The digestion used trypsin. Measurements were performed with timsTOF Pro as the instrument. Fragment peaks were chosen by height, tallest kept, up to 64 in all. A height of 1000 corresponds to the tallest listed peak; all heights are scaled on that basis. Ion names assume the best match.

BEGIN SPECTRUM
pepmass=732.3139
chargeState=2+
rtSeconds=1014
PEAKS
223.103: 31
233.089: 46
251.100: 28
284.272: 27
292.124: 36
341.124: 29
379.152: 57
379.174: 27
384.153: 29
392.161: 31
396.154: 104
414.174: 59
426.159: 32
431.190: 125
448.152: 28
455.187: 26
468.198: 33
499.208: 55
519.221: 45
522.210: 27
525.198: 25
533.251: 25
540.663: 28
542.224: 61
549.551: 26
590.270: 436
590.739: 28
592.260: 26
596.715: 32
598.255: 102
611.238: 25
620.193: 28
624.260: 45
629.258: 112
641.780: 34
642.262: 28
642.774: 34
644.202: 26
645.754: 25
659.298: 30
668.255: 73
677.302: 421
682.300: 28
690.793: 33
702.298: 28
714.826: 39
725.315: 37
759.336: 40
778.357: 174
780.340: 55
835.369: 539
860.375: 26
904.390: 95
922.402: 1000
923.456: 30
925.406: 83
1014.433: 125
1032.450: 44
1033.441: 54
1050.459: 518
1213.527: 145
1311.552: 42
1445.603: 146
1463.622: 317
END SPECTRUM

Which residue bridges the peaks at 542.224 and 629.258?
Subtraction gives 87.034, which matches the residue mass of serine (S) (87.032).

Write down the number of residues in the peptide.
Length: 13 residues.

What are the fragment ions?
590.270 -> y5, 677.302 -> y6, 778.357 -> y7, 835.369 -> y8, 922.402 -> y9, 1050.459 -> y10, 1213.527 -> y11, 251.100 -> b2, 542.224 -> b4, 629.258 -> b5, 659.298 -> y6-H2O, 904.390 -> y9-H2O, 1032.450 -> y10-H2O, 1033.441 -> y10-NH3, 598.255 -> y11-H2O(2+), 641.780 -> y12-H2O(2+), 642.262 -> y12-NH3(2+), 233.089 -> b2-H2O, 396.154 -> b3-H2O, 525.198 -> b4-NH3, 611.238 -> b5-H2O, 1463.622 -> p

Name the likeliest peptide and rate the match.
YSYQSGTSPTC[Carbamidomethyl]GR
Confidence: high